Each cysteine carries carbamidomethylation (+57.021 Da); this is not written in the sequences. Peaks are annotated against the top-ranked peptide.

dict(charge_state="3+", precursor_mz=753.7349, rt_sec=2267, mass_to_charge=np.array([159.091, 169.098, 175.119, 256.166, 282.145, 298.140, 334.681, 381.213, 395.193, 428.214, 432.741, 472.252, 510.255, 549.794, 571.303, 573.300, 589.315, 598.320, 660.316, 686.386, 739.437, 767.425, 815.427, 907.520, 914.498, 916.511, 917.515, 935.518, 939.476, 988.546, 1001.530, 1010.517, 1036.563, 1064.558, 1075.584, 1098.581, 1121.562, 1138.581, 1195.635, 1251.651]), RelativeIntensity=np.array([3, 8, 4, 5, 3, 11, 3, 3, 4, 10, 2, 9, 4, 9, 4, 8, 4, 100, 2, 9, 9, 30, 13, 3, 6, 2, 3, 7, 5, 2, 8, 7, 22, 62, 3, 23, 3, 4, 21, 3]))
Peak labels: 175.119: y1 +R | 472.252: y4 +PAE | 573.300: y5 +T | 686.386: y6 +L | 815.427: y7 +E | 914.498: y8 +V | 571.303: b5 | 334.681: b6^2+ +P | 298.140: int PAE
Candidate: MSRPVPAPAE[Methyl]PPTVELTPAER, probability 0.35
Neutral mass: 2258.183 Da

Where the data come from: The specimen is from Burkholderia sp. H5.7(2011). Cell pellets lysed in SDS buffer with freeze-thaw and bead beating; SDS-PAGE lanes cut into four sections, in-gel trypsin digestion; nanoLC C18 60 min gradient, Q Exactive HF data-dependent MS/MS; three technical replicates. The sample: strain: SRS-46; genome: SAMN08567954; material: cells; treatment: untreated (no uranium); dose: 0 µM uranium; time: 1 day; medium: 4 M medium with 0.04% yeast extract. Digestion of the proteins employed trypsin.